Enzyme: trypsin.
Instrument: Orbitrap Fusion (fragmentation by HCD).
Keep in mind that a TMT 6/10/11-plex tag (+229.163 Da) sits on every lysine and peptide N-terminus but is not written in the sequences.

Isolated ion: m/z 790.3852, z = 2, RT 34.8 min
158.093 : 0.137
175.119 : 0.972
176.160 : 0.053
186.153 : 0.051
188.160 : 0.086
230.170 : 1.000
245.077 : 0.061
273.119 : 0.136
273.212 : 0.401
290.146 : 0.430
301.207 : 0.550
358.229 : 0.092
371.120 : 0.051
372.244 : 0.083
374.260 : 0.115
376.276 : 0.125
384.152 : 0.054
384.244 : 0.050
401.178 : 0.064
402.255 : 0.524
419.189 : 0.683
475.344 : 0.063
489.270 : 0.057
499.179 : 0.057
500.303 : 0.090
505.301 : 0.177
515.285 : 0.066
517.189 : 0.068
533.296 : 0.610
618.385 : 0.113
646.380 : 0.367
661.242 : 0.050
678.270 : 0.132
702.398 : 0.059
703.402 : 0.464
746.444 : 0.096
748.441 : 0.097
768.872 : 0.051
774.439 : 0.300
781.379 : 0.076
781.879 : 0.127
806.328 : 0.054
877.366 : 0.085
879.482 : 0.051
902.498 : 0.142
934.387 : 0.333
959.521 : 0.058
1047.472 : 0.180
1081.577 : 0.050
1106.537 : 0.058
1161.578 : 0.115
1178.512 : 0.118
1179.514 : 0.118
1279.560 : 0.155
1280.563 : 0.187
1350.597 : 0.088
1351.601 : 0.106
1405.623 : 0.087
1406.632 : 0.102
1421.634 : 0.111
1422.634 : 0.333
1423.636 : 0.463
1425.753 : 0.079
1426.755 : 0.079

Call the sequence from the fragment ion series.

Precursor (2+) at m/z 790.3852: neutral mass 1578.756 Da.

Reading the y ions from the C-terminus, with water plus a proton (19.018) as the start:
y1 175.119: +156.101 = R
y2 290.146: +115.027 = D
y3 419.189: +129.043 = E
y(n) 678.270: +259.081 = maybe M + Q; order not shown
y(n) 806.328: +128.058 = Q
y(n) 877.366: +71.038 = A
y(n) 934.387: +57.021 = G
y(n) 1047.472: +113.085 = L/I
y(n) 1178.512: +131.040 = M
y(n) 1279.560: +101.048 = T
Gap from the last y ion to MH+: 300.20 = A with the terminal +229.16

b series, read from the N-terminus, beginning at a proton (1.007):
b1 301.207: +300.200 = A with the terminal +229.16
b2 402.255: +101.048 = T
b3 533.296: +131.041 = M
b4 646.380: +113.084 = L/I
b5 703.402: +57.022 = G
b6 774.439: +71.037 = A
b7 902.498: +128.059 = Q
b8 959.521: +57.023 = G
b10 1161.578: +202.057 = maybe D + S; order not shown
Subtracting water and the last b ion from MH+: 400.17 = an unread stretch

These steps get as far as ATMLGAQG{202.057}EDR, leaving the gaps open. L is written for L/I.

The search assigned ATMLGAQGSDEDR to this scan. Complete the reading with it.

Gap 202.057 -> SD (202.059)
Peptide mass: 1578.751 Da (calculated).

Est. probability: 0.99
Ions assigned:
| m/z | ion |
|---|---|
| 158.09 | y(1)-NH3 |
| 175.12 | y(1) |
| 230.17 | intact tag |
| 245.08 | int. DE |
| 273.12 | y(2)-NH3 |
| 273.21 | a(1) |
| 290.15 | y(2) |
| 301.21 | b(1) |
| 374.26 | a(2) |
| 384.24 | b(2)-H2O |
| 401.18 | y(3)-H2O |
| 402.26 | b(2) |
| 419.19 | y(3) |
| 505.30 | a(3) |
| 515.29 | b(3)-H2O |
| 517.19 | y(4)-NH3 |
| 533.30 | b(3) |
| 618.39 | a(4) |
| 646.38 | b(4) |
| 661.24 | y(6)-NH3 |
| 678.27 | y(6) |
| 703.40 | b(5) |
| 746.44 | a(6) |
| 774.44 | b(6) |
| 781.38 | p-H2O 2+ |
| 781.88 | p-H2O 2+ 13C |
| 806.33 | y(7) |
| 877.37 | y(8) |
| 902.50 | b(7) |
| 934.39 | y(9) |
| 959.52 | b(8) |
| 1047.47 | y(10) |
| 1161.58 | b(10) |
| 1178.51 | y(11) |
| 1179.51 | y(11) 13C |
| 1279.56 | y(12) |
| 1280.56 | y(12) 13C |